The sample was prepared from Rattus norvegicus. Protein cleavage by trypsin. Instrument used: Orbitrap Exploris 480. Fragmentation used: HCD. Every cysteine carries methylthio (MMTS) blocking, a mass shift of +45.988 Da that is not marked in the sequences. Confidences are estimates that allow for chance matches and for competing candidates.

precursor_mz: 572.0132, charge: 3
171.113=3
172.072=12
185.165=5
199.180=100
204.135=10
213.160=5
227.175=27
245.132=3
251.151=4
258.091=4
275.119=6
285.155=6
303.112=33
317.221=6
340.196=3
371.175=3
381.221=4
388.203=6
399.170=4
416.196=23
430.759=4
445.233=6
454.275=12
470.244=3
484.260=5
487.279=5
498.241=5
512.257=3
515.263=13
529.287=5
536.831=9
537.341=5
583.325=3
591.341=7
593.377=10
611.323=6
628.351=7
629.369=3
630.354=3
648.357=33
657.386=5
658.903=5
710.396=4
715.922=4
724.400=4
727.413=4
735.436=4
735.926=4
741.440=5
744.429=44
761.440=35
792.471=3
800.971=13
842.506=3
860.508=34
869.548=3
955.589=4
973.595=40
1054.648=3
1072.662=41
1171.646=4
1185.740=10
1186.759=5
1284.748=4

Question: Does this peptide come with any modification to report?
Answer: No, none to report.

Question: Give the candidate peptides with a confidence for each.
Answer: LLGNMIVIVLGHHLGK (prob. 0.99)

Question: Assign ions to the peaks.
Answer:
171.113 → LG internal
172.072 → GN internal
185.165 → IV-28 internal
199.180 → a_2
204.135 → y_2
213.160 → IV internal
227.175 → b_2
245.132 → MI internal
251.151 → HL internal
285.155 → LGN internal
303.112 → GNM internal
317.221 → y_3
381.221 → y_7^2
416.196 → LGNM internal
430.759 → y_8^2
445.233 → LGHH internal
454.275 → y_4
512.257 → b_5-17
529.287 → b_5
536.831 → y_10^2
591.341 → y_5
593.377 → y_11^2
648.357 → y_6
658.903 → y_12^2
715.922 → y_13^2
724.400 → b_7-17
735.926 → y_14-17^2
741.440 → b_7
744.429 → y_14^2
761.440 → y_7
800.971 → y_15^2
860.508 → y_8
973.595 → y_9
1072.662 → y_10
1185.740 → y_11